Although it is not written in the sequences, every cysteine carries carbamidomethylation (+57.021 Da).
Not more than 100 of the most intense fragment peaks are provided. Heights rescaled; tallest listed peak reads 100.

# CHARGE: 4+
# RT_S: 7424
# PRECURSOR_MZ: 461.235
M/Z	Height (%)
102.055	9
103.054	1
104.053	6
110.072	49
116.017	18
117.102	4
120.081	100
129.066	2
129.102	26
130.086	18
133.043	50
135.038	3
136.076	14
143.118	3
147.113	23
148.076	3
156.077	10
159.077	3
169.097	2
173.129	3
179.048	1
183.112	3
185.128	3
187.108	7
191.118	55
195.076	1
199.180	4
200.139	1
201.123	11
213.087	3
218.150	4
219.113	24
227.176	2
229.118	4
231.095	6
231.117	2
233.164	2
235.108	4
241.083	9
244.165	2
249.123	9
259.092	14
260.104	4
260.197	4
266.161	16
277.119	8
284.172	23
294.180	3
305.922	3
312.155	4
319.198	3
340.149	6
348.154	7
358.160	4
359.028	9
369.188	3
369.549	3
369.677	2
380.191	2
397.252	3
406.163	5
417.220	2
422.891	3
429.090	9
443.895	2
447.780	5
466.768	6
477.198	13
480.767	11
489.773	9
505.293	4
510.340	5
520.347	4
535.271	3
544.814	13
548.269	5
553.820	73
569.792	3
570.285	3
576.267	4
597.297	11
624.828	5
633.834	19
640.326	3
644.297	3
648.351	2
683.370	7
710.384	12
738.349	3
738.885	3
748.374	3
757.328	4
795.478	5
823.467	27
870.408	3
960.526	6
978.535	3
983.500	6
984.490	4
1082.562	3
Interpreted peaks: y1 = 147.113, y2 = 284.172, y3 = 397.252, y4 = 510.340, y7^2 = 447.780, y8^2 = 505.293, y9^2 = 553.820, y9^3 = 369.549, y10^2 = 633.834, y10^3 = 422.891, y11^2 = 683.370, b2 = 219.113, b3 = 348.154, b4 = 477.198, b5 = 576.267, y1-H2O = 129.102, y1-NH3 = 130.086, y2-H2O = 266.161, y9-H2O^2 = 544.814, y10-H2O^2 = 624.828, y12-H2O^2 = 738.885, a2 = 191.118, a5 = 548.269, internal-LI-CO = 199.180, internal-EV-CO = 201.123, internal-PD = 213.087, internal-LI = 227.176, internal-EV = 229.118, internal-EE-H2O = 241.083, internal-FE-CO = 249.123, internal-EE = 259.092, internal-VC = 260.104, internal-FE = 277.119, internal-EEV-H2O = 340.149, internal-EEV = 358.160, internal-PDR = 369.188, internal-FEE = 406.163, internal-PDRID = 597.297, internal-PDRIDL = 710.384, immonium E = 102.055, immonium H = 110.072, immonium F = 120.081, immonium C(cam) = 133.043
First choice: AFEEVCPDRIDLIHK
ID confidence: 99%
PTMs: only the fixed ones
Calculated mass: 1840.9142 Da
Share of listed intensity explained: 72%
Backbone bonds with an ion: 11 of 14
Source protein: AP-3 complex subunit beta-1 (AP3B1, O00203)
Location: 210-224
Taxon: Homo sapiens
Order not shown by the fragments: A1-F2, R9-D11

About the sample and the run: Sample organism: Homo sapiens. Recorded for this sample: material: colorectal tissue, microdissected cells (FFPE); clinical group: adenoma. Dissociation method: HCD.